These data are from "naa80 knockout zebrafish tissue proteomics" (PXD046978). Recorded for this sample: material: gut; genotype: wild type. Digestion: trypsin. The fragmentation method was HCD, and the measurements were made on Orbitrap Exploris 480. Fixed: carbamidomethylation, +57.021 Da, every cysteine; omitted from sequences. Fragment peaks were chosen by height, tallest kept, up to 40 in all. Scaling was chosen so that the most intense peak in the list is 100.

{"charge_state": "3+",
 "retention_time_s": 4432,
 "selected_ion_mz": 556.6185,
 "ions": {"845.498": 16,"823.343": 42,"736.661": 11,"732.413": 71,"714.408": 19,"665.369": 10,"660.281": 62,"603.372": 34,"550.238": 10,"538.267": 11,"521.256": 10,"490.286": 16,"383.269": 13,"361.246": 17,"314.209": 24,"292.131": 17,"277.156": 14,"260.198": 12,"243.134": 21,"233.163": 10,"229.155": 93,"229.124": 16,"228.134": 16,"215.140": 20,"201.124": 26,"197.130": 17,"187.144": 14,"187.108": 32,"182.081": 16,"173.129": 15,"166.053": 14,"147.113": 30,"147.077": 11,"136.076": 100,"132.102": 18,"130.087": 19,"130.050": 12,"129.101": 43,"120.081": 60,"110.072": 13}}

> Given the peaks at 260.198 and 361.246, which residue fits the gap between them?
For a gap of 101.048, the match is threonine (T), with residue mass 101.048.

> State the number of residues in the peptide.
The peptide is 14 residues long.

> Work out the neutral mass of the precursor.
That works out to 1666.834 Da: (m/z − 1.00728) × 3.

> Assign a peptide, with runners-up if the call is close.
KEEASDYLELETIK
How sure: confident, 99%

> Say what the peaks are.
y1 at 147.113; y2 at 260.198; y3 at 361.246; y4 at 490.286; y5 at 603.372; y6 at 732.413; y7 at 845.498; b6 at 660.281; b7 at 823.343; y1-H2O at 129.101; y1-NH3 at 130.087; y6-H2O at 714.408; internal-TI-CO at 187.144; internal-TI-H2O at 197.130; internal-TI at 215.140; internal-LE at 243.134; internal-YL at 277.156; immonium Y at 136.076

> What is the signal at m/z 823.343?
Ion: b7. m/z: 823.343. Corresponds to the first 7 residues (KEEASDY), charge 1+.